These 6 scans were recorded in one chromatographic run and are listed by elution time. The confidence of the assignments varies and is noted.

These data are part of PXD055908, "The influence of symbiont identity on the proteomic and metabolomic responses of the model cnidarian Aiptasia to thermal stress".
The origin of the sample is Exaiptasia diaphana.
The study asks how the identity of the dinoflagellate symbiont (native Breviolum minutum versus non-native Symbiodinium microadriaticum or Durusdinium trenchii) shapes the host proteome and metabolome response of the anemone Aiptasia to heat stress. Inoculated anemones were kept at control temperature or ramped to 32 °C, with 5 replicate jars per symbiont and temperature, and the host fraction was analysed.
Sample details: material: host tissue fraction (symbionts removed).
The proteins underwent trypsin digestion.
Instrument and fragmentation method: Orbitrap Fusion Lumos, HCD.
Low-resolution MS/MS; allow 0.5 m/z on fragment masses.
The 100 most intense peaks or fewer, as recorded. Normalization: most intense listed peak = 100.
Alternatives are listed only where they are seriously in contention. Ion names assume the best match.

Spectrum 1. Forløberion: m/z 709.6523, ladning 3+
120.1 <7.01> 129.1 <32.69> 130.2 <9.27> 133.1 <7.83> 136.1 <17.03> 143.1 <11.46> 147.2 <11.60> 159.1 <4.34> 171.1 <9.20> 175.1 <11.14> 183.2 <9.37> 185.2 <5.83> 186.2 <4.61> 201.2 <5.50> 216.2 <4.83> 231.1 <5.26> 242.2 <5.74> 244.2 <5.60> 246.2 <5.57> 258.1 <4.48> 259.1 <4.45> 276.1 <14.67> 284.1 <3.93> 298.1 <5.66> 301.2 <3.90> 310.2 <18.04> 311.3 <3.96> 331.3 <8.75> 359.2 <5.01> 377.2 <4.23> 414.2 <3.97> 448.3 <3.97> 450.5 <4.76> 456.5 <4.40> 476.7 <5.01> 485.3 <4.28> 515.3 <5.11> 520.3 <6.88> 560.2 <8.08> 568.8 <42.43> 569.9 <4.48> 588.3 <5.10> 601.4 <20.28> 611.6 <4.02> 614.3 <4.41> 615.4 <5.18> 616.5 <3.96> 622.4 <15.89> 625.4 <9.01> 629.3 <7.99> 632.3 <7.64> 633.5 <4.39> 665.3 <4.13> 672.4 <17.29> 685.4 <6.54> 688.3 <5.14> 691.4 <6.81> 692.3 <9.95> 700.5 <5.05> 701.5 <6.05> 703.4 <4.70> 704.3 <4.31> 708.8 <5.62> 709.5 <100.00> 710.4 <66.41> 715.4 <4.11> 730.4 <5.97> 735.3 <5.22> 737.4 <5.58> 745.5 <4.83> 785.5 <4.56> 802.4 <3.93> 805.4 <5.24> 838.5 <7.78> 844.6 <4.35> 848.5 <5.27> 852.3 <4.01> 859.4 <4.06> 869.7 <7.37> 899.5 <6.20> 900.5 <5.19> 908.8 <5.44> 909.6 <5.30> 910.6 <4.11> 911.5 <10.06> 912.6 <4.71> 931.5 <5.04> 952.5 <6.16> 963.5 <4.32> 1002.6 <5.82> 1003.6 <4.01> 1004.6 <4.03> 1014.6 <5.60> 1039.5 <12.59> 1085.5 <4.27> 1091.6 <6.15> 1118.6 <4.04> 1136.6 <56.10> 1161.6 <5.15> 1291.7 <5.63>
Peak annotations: y1 at 147.2 | y2 at 310.2 | y5 at 629.3 | y7 at 844.6 | y8 at 931.5 | y10 at 1161.6 | y12++ at 691.4 | y14++ at 805.4 | y15++ at 869.7 | b2 at 276.1 | b5 at 632.3 | b6 at 745.5 | b7 at 802.4 | b12++ at 685.4 | b16++ at 908.8 | y1-H2O at 129.1 | b2-H2O at 258.1 | b5-H2O at 614.3 | parent-H2O+++ at 703.4 | immonium F at 120.1 | immonium Y at 136.1
Peptide candidates:
* DC(+57.02)IKDIGYDDSSKGFDYK with an M+1 precursor (99%)
Share of listed intensity explained: 20%; Residues whose order the peaks leave open: D1-C2, G14-D16

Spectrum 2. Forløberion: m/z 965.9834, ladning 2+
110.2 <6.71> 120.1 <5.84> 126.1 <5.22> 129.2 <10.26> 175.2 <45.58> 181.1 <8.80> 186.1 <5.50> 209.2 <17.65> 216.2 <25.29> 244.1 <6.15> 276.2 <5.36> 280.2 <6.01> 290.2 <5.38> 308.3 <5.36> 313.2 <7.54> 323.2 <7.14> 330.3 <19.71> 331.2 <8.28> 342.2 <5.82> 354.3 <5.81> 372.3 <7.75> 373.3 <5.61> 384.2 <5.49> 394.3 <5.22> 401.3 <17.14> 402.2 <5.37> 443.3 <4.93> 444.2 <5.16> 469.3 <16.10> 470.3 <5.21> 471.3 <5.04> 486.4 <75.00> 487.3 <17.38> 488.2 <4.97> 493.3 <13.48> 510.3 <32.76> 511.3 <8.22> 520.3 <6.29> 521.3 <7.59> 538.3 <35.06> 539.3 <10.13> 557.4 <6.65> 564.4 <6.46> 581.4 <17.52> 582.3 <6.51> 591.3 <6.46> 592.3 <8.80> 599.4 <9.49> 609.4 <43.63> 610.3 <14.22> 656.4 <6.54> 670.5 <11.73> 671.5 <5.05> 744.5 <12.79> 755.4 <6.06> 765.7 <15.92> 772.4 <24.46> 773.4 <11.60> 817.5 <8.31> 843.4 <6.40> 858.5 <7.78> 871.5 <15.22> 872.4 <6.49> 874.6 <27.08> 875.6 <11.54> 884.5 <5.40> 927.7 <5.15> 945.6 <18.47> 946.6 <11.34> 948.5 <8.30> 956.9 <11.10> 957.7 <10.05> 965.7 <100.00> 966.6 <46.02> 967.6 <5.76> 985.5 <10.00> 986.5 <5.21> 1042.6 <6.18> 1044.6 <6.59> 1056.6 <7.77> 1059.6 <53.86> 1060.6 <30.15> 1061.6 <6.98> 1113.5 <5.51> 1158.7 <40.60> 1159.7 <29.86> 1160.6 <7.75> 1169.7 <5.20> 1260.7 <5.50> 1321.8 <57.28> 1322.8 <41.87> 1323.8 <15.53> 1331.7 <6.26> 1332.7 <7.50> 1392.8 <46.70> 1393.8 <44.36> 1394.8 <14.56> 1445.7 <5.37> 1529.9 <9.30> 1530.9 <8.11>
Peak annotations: y1 at 175.2 | y2 at 290.2 | y4 at 486.4 | y5 at 599.4 | y6 at 670.5 | y7 at 817.5 | y8 at 874.6 | y9 at 945.6 | y10 at 1059.6 | y11 at 1158.7 | y12 at 1321.8 | y13 at 1392.8 | y14 at 1529.9 | y14++ at 765.7 | b2 at 216.2 | b3 at 330.3 | b4 at 401.3 | b5 at 538.3 | b6 at 609.4 | b7 at 772.4 | b8 at 871.5 | b9 at 985.5 | b9++ at 493.3 | b10 at 1056.6 | b11 at 1113.5 | b11++ at 557.4 | b12 at 1260.7 | b13 at 1331.7 | y3-NH3 at 372.3 | y4-NH3 at 469.3 | y9-H2O at 927.7 | y10-NH3 at 1042.6 | b3-NH3 at 313.2 | b4-NH3 at 384.2 | b5-H2O at 520.3 | b5-NH3 at 521.3 | b6-H2O at 591.3 | b6-NH3 at 592.3 | b7-NH3 at 755.4 | a5 at 510.3 | a6 at 581.4 | a7 at 744.5 | a8 at 843.4 | parent-H2O++ at 956.9 | immonium H at 110.2 | immonium F at 120.1 | b4 isotope at 402.2 | y4-NH3 isotope at 470.3 | y4 isotope at 487.3 | b5 isotope at 539.3 | b6 isotope at 610.3 | y6 isotope at 671.5 | b7 isotope at 773.4 | b8 isotope at 872.4 | y8 isotope at 875.6 | y9 isotope at 946.6 | b9 isotope at 986.5 | y10 isotope at 1060.6 | y11 isotope at 1159.7 | y12 isotope at 1322.8 | y13 isotope at 1393.8 | y14 isotope at 1530.9
Peptide candidates:
* SQNAHAYVNAGFAIPVDR with an M+1 precursor (99%)
Share of listed intensity explained: 73%; Residues whose order the peaks leave open: S1-Q2, P15-V16

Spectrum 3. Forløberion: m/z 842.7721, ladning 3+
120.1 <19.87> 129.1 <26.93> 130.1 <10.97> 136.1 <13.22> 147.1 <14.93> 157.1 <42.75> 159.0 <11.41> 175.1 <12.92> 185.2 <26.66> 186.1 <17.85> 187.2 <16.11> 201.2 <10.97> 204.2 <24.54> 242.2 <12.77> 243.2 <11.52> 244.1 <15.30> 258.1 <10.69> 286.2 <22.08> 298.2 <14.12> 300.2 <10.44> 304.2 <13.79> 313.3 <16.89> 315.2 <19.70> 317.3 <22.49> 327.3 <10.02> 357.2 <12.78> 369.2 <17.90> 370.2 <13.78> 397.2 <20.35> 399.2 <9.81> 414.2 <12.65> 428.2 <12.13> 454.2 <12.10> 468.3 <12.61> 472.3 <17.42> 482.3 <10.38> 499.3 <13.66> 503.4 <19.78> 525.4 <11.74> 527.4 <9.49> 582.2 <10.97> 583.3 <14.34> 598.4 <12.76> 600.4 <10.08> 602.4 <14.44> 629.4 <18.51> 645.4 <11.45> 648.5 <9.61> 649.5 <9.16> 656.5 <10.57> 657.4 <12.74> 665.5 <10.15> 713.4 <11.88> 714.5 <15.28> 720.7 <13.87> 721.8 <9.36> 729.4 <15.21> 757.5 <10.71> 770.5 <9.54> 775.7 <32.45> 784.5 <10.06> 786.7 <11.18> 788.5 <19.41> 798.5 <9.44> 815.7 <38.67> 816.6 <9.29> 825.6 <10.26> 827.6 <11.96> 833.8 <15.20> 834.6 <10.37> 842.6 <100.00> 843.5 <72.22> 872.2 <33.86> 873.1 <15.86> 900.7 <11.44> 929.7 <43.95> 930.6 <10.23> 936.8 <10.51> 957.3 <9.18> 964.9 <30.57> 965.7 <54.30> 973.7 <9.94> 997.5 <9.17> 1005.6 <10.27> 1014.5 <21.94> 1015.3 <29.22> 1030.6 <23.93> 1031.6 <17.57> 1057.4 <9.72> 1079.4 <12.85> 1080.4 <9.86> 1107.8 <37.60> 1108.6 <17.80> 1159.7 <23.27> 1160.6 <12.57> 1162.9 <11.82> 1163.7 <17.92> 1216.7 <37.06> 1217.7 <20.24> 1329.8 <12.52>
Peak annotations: y1 at 147.1 | y2 at 204.2 | y3 at 317.3 | y4 at 503.4 | y5 at 602.4 | y7 at 788.5 | y9 at 973.7 | y10 at 1030.6 | y11 at 1159.7 | y12 at 1216.7 | y13 at 1329.8 | y13++ at 665.5 | y14++ at 729.4 | y16++ at 815.7 | y17++ at 872.2 | y18++ at 929.7 | y19++ at 964.9 | y20++ at 1014.5 | y21++ at 1079.4 | y22++ at 1107.8 | b2 at 185.2 | b3 at 313.3 | b5 at 499.3 | b6 at 598.4 | b8 at 784.5 | y1-H2O at 129.1 | y7-H2O at 770.5 | b5-NH3 at 482.3 | a2 at 157.1 | y10 isotope at 1031.6 | y11 isotope at 1160.6 | y12 isotope at 1217.7
Peptide candidates:
* ALQGEVADLGDQLGEGGKSVVE(+57.02)LGK (90%)
Share of listed intensity explained: 39%; Residues whose order the peaks leave open: A1-L2, G10-D11, G17-K18, S19-V20

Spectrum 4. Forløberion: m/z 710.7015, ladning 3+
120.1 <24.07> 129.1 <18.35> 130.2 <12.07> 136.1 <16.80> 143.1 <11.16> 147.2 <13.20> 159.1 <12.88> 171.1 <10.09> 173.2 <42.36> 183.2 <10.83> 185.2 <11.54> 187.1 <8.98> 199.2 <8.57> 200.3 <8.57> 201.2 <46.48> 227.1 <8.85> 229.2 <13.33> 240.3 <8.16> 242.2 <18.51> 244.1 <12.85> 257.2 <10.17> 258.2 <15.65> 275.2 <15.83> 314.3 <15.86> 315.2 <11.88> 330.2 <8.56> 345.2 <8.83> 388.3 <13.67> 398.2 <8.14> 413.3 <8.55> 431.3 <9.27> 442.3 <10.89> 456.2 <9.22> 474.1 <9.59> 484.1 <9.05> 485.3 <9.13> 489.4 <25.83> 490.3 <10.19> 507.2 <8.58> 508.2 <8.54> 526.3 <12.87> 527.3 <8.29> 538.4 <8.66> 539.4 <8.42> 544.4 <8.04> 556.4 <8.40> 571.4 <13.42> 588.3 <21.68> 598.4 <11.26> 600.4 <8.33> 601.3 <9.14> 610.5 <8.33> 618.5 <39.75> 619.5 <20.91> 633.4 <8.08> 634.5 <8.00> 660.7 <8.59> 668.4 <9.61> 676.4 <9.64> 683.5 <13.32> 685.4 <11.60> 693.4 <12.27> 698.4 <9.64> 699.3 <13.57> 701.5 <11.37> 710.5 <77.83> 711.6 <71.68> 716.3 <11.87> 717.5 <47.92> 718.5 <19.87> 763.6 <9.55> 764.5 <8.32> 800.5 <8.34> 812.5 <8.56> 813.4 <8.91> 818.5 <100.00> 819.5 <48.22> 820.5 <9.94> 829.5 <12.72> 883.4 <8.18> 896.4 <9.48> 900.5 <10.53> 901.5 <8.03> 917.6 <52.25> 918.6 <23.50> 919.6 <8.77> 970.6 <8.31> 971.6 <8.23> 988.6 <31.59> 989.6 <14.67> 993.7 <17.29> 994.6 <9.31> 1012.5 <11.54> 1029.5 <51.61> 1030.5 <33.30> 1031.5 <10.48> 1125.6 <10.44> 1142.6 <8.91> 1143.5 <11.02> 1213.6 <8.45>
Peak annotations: -
Peptide candidates: no confident match

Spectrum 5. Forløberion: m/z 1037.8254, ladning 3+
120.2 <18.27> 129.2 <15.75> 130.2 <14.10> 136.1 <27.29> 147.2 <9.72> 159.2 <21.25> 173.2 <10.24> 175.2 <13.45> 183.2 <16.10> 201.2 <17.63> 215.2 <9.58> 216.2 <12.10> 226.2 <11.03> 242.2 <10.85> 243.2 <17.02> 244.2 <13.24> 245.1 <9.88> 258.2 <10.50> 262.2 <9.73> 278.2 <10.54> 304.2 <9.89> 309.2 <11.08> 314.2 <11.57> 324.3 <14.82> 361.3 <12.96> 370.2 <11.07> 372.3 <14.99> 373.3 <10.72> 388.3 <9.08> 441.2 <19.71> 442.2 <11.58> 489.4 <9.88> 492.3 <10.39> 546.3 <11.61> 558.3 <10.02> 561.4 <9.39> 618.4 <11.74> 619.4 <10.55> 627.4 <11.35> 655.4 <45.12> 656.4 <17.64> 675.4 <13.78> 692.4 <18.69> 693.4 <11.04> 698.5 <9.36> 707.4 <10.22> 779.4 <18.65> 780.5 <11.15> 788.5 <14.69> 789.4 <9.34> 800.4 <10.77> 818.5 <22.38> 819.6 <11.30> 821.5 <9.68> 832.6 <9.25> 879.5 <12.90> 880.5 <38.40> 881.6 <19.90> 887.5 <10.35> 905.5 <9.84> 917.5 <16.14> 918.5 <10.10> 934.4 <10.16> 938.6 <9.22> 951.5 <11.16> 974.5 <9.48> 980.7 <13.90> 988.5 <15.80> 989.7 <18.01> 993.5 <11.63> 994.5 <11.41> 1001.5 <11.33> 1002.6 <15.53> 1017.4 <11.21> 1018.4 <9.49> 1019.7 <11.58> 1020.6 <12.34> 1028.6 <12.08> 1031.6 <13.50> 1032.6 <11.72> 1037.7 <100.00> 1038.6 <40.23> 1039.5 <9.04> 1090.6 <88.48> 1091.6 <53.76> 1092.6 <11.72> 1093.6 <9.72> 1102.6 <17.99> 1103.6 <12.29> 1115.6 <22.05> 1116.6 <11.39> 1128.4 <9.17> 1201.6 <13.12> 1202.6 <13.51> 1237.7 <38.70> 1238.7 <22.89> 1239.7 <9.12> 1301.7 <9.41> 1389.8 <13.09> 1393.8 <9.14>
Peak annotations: y1 at 175.2 | y2 at 262.2 | y3 at 361.3 | y6 at 692.4 | y7 at 779.4 | y8 at 880.5 | y9 at 993.5 | y10 at 1090.6 | y11 at 1237.7 | y13 at 1393.8 | b3 at 324.3 | b5 at 492.3 | b6 at 655.4 | b9 at 951.5 | b11 at 1201.6 | y6-NH3 at 675.4 | b9-NH3 at 934.4 | a6 at 627.4 | parent-H2O+++ at 1031.6 | immonium F at 120.2 | immonium Y at 136.1 | immonium W at 159.2 | b6 isotope at 656.4 | y6 isotope at 693.4 | y7 isotope at 780.5 | y8 isotope at 881.6 | y10 isotope at 1091.6 | y11 isotope at 1238.7
Peptide candidates:
* HGEPAYPQASYGDGWTGVFPITSPSFVSR with an M+1 precursor (99%)
Share of listed intensity explained: 38%; Residues whose order the peaks leave open: H1-E3, P4-A5, P7-A9, S10-Y11, G12-T16, G17-V18, P24-F26

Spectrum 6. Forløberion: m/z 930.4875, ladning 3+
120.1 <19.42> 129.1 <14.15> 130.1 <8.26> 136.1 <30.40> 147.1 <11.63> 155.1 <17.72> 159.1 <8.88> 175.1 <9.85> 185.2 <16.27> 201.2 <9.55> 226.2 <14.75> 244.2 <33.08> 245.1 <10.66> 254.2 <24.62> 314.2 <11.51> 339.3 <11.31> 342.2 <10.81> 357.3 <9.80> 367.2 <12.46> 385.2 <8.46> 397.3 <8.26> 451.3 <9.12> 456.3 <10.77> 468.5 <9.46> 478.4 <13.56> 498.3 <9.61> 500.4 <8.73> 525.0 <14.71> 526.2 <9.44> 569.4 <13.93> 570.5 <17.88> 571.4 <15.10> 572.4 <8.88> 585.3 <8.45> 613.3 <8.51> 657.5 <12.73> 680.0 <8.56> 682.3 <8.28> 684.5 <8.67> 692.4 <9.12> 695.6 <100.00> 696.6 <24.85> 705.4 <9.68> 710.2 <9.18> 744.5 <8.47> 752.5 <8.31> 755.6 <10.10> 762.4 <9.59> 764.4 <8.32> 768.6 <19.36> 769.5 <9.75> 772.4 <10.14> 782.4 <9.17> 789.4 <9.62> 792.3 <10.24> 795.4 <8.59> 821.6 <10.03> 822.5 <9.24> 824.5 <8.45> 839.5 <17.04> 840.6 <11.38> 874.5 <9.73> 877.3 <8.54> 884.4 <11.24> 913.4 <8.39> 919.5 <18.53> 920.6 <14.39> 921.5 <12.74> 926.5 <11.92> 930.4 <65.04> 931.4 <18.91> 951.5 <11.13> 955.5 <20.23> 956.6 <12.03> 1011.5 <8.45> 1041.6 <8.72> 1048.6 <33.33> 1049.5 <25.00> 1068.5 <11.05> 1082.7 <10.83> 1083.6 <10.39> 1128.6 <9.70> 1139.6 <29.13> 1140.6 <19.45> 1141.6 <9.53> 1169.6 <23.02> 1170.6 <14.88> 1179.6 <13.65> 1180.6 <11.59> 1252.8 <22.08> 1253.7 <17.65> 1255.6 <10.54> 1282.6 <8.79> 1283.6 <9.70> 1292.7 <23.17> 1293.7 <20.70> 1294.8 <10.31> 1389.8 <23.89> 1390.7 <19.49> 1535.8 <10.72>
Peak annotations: y1 at 147.1 | y2 at 244.2 | y6 at 657.5 | y7 at 772.4 | y8 at 919.5 | y9 at 1082.7 | y10 at 1169.6 | y10++ at 585.3 | y11 at 1282.6 | y14 at 1535.8 | y14++ at 768.6 | b4 at 456.3 | b8 at 884.4 | b9 at 955.5 | b9++ at 478.4 | b10 at 1068.5 | b11 at 1139.6 | b11++ at 570.5 | b12 at 1252.8 | y1-H2O at 129.1 | y2-H2O at 226.2 | y5-NH3 at 569.4 | b15-H2O++ at 744.5 | a2 at 201.2 | b3-H2O or y3-H2O at 339.3 | y3 or b3 at 357.3 | immonium F at 120.1 | immonium Y at 136.1 | b9 isotope at 956.6 | b11 isotope at 1140.6 | y10 isotope at 1170.6 | b12 isotope at 1253.7
Peptide candidates:
* LDKVDPSEALAIPGVISYFDANDIPK with an M+2 precursor (50%)
* IDKVDPSEALAIPGVISYFDANDIPK with an M+2 precursor (50%)
Mass alone cannot separate the I and L versions.